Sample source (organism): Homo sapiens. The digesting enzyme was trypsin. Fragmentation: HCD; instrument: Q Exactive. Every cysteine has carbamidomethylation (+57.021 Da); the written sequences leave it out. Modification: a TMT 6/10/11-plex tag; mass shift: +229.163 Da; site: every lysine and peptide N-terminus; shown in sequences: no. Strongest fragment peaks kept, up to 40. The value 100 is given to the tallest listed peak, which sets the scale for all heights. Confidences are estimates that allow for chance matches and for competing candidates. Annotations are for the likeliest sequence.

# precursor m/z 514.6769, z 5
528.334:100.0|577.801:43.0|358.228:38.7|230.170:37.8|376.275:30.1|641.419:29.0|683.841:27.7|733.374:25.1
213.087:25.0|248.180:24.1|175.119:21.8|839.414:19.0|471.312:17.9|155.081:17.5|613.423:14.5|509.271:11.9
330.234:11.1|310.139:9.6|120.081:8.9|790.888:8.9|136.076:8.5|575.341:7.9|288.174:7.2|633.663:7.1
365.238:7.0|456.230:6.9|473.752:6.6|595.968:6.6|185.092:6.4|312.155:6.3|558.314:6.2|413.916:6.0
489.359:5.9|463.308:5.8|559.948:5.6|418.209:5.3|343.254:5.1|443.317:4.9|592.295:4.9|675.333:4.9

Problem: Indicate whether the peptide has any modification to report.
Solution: No.

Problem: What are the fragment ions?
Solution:
528.334 b3
577.801 y9(2+)
358.228 b1
230.170 intact tag
641.419 b4
683.841 y11(2+)
733.374 y12(2+)
213.087 internal PD
175.119 y1
839.414 y14(2+)
471.312 b2
155.081 internal PG
613.423 a4
509.271 y8(2+)
330.234 a1
310.139 internal PPD
120.081 imm F
790.888 y13(2+)
136.076 imm Y
575.341 y4
288.174 y4(2+)
456.230 y11(3+)
473.752 y7(2+)
185.092 internal PD-CO
312.155 internal PDV
558.314 y4-NH3
559.948 y14(3+)
443.317 a2
592.295 y15(3+)
675.333 y11-NH3(2+)

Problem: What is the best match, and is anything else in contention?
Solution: QLGLPGPPDVPDHAAYHPFRR (firm)